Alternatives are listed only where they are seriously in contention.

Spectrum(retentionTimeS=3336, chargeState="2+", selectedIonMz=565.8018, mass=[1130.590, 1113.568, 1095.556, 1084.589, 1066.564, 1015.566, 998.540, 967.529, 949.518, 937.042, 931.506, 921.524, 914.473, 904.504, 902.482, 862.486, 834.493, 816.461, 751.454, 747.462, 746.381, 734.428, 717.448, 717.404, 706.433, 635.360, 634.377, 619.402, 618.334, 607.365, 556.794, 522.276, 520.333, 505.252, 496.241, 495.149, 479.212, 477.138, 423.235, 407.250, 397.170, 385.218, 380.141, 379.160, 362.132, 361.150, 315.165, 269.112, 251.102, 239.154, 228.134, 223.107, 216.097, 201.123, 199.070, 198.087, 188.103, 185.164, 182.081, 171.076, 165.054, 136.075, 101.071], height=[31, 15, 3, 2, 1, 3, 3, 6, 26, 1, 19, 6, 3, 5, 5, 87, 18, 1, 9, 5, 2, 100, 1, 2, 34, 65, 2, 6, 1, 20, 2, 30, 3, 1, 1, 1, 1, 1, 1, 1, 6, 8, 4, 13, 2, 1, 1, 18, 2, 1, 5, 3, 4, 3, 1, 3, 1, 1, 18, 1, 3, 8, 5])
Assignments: 182.081 y1 | 269.112 y2 | 397.170 y3 | 496.241 y4 | 746.381 y6 | 902.482 y7 | 1015.566 y8 | 385.218 b3 | 522.276 b4 | 635.360 b5 | 734.428 b6 | 862.486 b7 | 949.518 b8 | 251.102 y2-18 | 379.160 y3-18 | 380.141 y3-17 | 479.212 y4-17 | 998.540 y8-17 | 505.252 b4-17 | 618.334 b5-17 | 717.404 b6-17 | 423.235 b7-17^2+ | 931.506 b8-18 | 201.123 a2 | 607.365 a5 | 706.433 a6 | 834.493 a7 | 921.524 a8 | 556.794 parent-18^2+ | 1130.590 parent | 188.103 internal-QS-28 | 198.087 internal-QS-18 | 216.097 internal-QS | 228.134 internal-VQ | 315.165 internal-VQS | 407.250 internal-LRH | 520.333 internal-LRHL | 101.071 Imm-Q | 136.075 Imm-Y
Match: DLRHLVQSY - 99%
Modified residues: none | Theoretical neutral mass: 1129.5880 Da | Explained intensity: 88% | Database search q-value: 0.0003 | Precursor neutral mass: 1129.589 Da

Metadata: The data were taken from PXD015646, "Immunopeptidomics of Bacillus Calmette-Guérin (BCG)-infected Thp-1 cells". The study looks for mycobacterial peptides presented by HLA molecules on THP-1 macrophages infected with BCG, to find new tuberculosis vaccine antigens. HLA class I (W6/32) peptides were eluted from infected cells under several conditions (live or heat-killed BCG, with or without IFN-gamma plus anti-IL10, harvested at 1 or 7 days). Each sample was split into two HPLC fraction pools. Experimental condition: organism: Homo sapiens infected with Mycobacterium bovis BCG; strain: THP-1; material: macrophage-like cells (PMA-differentiated); treatment: infection with BCG-GFP; extract: HLA class I-bound peptides (W6/32 immunoprecipitation); fraction: pooled odd HPLC fractions. Which protease was used? None; the peptides were measured undigested. The mass spectrometer was Orbitrap Fusion Lumos.